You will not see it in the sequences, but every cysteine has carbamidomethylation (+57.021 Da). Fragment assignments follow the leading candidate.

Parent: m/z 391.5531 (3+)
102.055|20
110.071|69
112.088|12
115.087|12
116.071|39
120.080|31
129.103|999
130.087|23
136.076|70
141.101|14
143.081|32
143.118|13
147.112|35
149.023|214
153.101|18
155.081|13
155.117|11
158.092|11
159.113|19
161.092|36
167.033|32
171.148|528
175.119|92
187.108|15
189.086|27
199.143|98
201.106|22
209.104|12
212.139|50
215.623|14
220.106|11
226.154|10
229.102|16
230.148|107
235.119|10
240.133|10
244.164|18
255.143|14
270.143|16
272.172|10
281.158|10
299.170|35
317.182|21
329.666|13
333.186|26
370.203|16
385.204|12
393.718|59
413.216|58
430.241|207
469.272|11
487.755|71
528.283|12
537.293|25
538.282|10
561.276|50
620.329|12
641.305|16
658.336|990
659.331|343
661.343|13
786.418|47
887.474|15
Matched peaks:
112.088  imm R-NH3
155.081  internal-PG
158.092  y1-NH3
159.113  internal-VS-CO
161.092  internal-ST-CO
171.148  a2
175.119  y1
187.108  internal-VS
189.086  internal-ST
199.143  b2
212.139  internal-TK-H2O
215.623  y4^2
226.154  internal-KP
230.148  internal-TK
299.170  internal-STK-H2O
317.182  internal-STK
329.666  y6^2
333.186  y3
385.204  y7-NH3^2
393.718  y7^2
413.216  y4-NH3
430.241  y4
487.755  y9^2
528.283  y10-H2O^2
537.293  y10^2
561.276  y5
641.305  y6-NH3
658.336  y6
786.418  y7
887.474  y8
What it could be:
#1 VVSTKPMPGTR, 99%
PTMs: none | Monoisotopic mass: 1171.6383 Da | Precursor error: -0.7 ppm | Intensity explained: 55% | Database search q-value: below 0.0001 | Neutral mass: 1171.637 Da | Order not fixed by the main ion series: G9-T10

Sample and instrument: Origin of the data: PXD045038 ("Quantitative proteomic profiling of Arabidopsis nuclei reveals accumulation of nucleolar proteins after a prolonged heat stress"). Taxonomy: Arabidopsis thaliana. Digest: trypsin. The mass spectrometer used for acquisition was Q Exactive Plus.